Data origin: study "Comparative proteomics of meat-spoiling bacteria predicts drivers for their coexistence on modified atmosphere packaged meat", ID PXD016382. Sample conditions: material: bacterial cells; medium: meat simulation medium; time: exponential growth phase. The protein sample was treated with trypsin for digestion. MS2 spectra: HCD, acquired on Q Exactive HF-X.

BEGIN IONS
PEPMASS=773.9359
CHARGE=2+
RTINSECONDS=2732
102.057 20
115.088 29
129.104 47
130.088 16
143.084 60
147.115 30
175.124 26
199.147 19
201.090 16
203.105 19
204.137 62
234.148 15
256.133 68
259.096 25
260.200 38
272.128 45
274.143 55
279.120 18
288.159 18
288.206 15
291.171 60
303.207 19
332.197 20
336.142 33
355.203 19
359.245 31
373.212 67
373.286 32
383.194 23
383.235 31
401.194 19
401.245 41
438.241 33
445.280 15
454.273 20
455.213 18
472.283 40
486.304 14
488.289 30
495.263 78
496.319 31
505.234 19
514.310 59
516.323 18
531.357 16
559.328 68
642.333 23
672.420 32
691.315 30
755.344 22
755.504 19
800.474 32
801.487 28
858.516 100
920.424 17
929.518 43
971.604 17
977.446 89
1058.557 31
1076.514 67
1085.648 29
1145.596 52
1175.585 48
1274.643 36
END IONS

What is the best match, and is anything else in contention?
TTSTANIGTALALQGK
Confidence: 99%

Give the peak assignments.
129.104 is y1-H2O; 130.088 is y1-NH3; 147.115 is y1; 203.105 is b2; 204.137 is y2; 272.128 is b3-H2O; 332.197 is y3; 401.245 is y8++; 445.280 is y4; 486.304 is y10++; 516.323 is y5; 801.487 is y8; 858.516 is y9; 971.604 is y10; 1085.648 is y11
Probable second peptide in the scan: AAEESEEQIAEALR (2+, m/z 773.39): 143.084 is b2; 288.206 is y2; 359.245 is y3; 488.289 is y4; 559.328 is y5; 800.474 is y7; 929.518 is y8; 1058.557 is y9; 1145.596 is y10; 1274.643 is y11